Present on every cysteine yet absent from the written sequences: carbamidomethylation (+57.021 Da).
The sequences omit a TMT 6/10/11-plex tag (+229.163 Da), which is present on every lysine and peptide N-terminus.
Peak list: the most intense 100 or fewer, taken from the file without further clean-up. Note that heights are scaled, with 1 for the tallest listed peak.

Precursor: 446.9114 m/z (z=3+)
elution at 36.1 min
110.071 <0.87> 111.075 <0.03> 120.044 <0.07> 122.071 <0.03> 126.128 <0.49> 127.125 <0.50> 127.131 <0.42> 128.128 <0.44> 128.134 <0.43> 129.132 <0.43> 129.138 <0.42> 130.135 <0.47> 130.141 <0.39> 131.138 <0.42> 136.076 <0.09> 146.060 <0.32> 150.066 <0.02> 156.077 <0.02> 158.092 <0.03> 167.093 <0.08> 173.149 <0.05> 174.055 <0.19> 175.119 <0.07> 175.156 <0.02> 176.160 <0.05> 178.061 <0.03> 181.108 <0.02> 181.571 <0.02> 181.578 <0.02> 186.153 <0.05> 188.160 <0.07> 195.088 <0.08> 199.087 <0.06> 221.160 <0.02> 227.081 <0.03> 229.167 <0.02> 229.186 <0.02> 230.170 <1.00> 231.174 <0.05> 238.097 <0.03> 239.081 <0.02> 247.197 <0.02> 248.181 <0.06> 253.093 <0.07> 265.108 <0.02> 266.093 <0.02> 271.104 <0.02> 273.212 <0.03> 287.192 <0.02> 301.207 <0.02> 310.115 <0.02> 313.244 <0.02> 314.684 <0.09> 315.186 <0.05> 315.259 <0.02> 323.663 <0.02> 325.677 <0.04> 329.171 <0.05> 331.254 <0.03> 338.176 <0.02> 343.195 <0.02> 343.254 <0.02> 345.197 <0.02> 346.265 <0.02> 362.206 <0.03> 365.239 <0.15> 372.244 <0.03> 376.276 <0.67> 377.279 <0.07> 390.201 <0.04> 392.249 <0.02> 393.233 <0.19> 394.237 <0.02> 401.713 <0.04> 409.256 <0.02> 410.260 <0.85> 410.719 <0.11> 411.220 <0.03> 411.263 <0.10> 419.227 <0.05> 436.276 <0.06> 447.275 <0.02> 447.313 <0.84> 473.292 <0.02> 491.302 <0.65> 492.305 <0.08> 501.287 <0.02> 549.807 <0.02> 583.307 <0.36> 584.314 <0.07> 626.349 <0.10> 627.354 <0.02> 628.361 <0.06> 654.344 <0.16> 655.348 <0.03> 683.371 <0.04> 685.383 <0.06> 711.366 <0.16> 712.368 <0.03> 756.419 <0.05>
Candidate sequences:
1. YW(kyn)AGHDK - 0.90
Molecular formula: C56[13C]8H93N13[15N]2O16
Precursor mass error: -0.8 ppm
Cleavages seen: 6 of 6
Protein match: Contactin-1 (Cntn1, P12960)
Location: 846-852
Species: Mus musculus
Measured neutral mass: 1337.712 Da
Ions assigned: H immonium (110.071), H immonium+i (111.075), reporter ion (126.128), reporter ion (127.125), reporter ion (127.131), reporter ion (128.128), reporter ion (128.134), reporter ion (129.132), reporter ion (129.138), reporter ion (130.135), reporter ion (130.141), reporter ion (131.138), Y immonium (136.076), int GH-CO (167.093), int GH (195.088), intact tag (230.170), intact tag+i (231.174), int HD (253.093), int GHD (310.115), y3(2+) (314.684), y3(2+)+i (315.186), y4(2+) (343.195), a1 (365.239), y1 (376.276), y1+i (377.279), b1 (393.233), b1+i (394.237), y2-H2O (473.292), y2 (491.302), y2+i (492.305), b2 (583.307), b2+i (584.314), a3 (626.349), a3+i (627.354), y3 (628.361), b3 (654.344), b3+i (655.348), a4 (683.371), y4 (685.383), b4 (711.366), b4+i (712.368), y5 (756.419)

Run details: Species: Mus musculus. Experimental condition: strain: C57BL/6J background; material: hippocampus; time: postnatal day 20; extract: total proteome (phospho-enrichment flow-through), high-pH reversed-phase fraction; tmt mix: 5 control and 5 Ndr1/2 double knockout hippocampi; fraction: high-pH fraction 4. Proteins were cut into peptides with trypsin. For these measurements the instrument was Orbitrap Eclipse and fragmentation was done by HCD.